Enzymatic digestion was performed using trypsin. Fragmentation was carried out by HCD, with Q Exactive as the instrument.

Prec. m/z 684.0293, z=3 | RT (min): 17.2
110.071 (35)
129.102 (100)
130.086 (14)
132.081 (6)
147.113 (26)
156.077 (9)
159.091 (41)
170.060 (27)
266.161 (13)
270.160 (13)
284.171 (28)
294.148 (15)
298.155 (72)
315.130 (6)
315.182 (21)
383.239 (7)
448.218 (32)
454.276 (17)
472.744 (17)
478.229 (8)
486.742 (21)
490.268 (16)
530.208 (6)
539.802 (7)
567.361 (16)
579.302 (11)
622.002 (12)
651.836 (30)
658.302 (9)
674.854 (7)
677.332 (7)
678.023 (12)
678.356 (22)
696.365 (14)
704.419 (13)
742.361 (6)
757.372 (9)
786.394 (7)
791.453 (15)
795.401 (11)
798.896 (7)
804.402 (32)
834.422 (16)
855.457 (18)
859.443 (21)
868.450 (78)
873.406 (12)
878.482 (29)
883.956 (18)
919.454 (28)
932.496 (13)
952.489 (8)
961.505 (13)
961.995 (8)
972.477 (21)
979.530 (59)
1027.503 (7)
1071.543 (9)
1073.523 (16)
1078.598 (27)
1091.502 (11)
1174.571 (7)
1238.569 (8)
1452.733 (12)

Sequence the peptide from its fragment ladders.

The precursor ion (m/z 684.0293, charge 3+) has a neutral mass of 2049.066 Da.

y series (read from the C-terminus; start 19.018, water plus a proton):
y1 147.113: +128.095 = K
y2 284.171: +137.058 = H
y3 383.239: +99.068 = V
y4 454.276: +71.037 = A
y5 567.361: +113.085 = L/I
y6 704.419: +137.058 = H
y7 791.453: +87.034 = S
y8 878.482: +87.029 = S
y9 979.530: +101.048 = T
y10 1078.598: +99.068 = V
End of the y ladder to MH+: 971.48 = an unassigned stretch

The b-ion series, read from the N-terminus, with a start of 1.007 (one proton):
b2 315.182: +314.175 = a gap that could be K + W
b 873.406: +558.224 = an unassigned stretch
b 972.477: +99.071 = V
b 1071.543: +99.066 = V

Result: <314.175><558.224>VVTSSHLAVHK, incomplete where a mass is shown. I and L are not distinguished.

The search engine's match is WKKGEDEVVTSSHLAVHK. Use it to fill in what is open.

The gap of 314.175 is WK, calculated 314.174.
The gap of 558.224 is KGEDE, calculated 558.229.
Its calculated mass is 2049.064 Da, and the precursor gives 2049.066.

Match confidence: 99%
Peaks accounted for:
y1-H2O 129.102
y16^2 868.450
b2-NH3 298.155
y9 979.530
imm(W) 159.091
imm(H) 110.071
y15^2 804.402
y8 878.482
y2 284.171
y10 1078.598
y1 147.113
p-NH3^3 678.356
b8 972.477
b2 315.182
y16-H2O^2 859.443
b8^2 486.742
b16^2 883.956
y4 454.276
y5 567.361
y9^2 490.268
b15^2 834.422
y7 791.453
y1-NH3 130.086
y6 704.419
y2-H2O 266.161
y17^2 932.496
p-H2O^3 678.023
y17^3 622.002
b7 873.406
y15-H2O^2 795.401
y16^3 579.302
b9 1071.543
b8-NH3^2 478.229
b17^2 952.489
y10^2 539.802
b14^2 798.896
y3 383.239
b13^2 742.361
Probable second peptide in the scan: KFGDPVVQSDM[Oxidation]K/2 at m/z 683.84, with y2 294.148, b4 448.218, y8 919.454, b10 1073.523, y10 1091.502, y11 1238.569